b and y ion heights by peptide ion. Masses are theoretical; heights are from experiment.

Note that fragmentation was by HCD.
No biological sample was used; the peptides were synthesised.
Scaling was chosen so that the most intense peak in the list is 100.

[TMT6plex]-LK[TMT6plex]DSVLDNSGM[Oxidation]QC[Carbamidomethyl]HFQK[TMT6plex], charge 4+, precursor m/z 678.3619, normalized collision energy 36
343.2543;4 b1
350.7597;4 b2 2+
376.2757;61 y1
394.7345;30 y4 2+
408.2732;87 b3 2+
451.7892;22 b4 2+
474.7498;13 y5 2+
501.3234;35 b5 2+
504.3343;74 y2
538.7791;4 y6 2+
557.8654;30 b6 2+
615.3789;65 b7 2+
651.4027;100 y3
672.4004;22 b8 2+
715.9164;17 b9 2+
744.4271;57 b10 2+
788.4617;39 y4
815.5391;4 b3
817.9448;13 b11 2+
881.9741;9 b12 2+
948.4923;22 y5
961.9894;9 b13 2+
1076.5509;4 y6

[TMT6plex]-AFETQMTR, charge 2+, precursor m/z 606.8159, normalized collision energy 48
175.1190;93 y1
276.1666;16 y2
301.2073;87 b1
407.2071;13 y3
448.2757;73 b2
535.2657;8 y4
577.3184;100 b3
636.3134;23 y5
678.3660;33 b4
765.3560;4 y6
806.4246;15 b5
912.4244;6 y7

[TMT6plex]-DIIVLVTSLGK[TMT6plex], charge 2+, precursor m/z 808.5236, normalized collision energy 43
345.1971;100 b1
376.2757;24 y1
433.2972;34 y2
458.2812;82 b2
546.3813;17 y3
571.3653;86 b3
633.4133;20 y4
670.4337;66 b4
734.4610;32 y5
783.5178;36 b5
833.5294;19 y6
882.5862;11 b6
946.6135;15 y7
1045.6819;8 y8

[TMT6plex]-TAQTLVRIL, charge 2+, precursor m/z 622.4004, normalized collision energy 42
132.1019;4 y1
245.1860;9 y2
331.2179;38 b1
401.2871;16 y3
402.2550;31 b2
500.3111;48 b7 2+
530.3136;63 b3
556.8531;4 b8 2+
613.4396;6 y5
631.3613;100 b4
714.4872;9 y6
744.4453;73 b5
842.5458;18 y7
843.5137;31 b6
913.5829;27 y8